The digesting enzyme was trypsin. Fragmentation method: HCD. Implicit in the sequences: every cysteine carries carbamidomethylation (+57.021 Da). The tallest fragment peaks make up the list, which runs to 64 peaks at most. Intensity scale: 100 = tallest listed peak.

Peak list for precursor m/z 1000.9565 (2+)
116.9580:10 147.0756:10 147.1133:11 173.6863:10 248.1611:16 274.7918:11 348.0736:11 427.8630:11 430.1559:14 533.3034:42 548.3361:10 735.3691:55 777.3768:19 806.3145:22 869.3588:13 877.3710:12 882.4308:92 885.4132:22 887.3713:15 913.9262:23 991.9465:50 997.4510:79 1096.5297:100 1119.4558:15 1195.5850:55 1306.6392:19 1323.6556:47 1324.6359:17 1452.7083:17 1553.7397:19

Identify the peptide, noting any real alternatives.
SSGSETEQVVDFSDRETK, probability 0.99

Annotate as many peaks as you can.
1096.5297  y9+
882.4308  y7+
997.4510  y8+
1195.5850  y10+
735.3691  y6+
991.9465  parent-H2O++
1323.6556  y11+
533.3034  y4+
913.9262  y16++
885.4132  y15++
806.3145  b8+
1553.7397  y13+
1306.6392  y11-NH3+
777.3768  y13++
1452.7083  y12+
248.1611  y2+
887.3713  b9-H2O+
430.1559  b5-H2O+
877.3710  b16++
147.1133  y1+
147.0756  a2+

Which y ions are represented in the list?
y1, y2, y4, y6, y7, y8, y9, y10, y11, y12, y13, y15 and y16.

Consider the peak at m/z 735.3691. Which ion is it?
The ion observed at m/z 735.3691 is y6+. It represents the last 6 residues (SDRETK), charge 1+.

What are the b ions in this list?
b8 and b16.

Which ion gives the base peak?
The peak at m/z 1096.5297 is the ion y9+, which here means the last 9 residues (VDFSDRETK), charge 1+.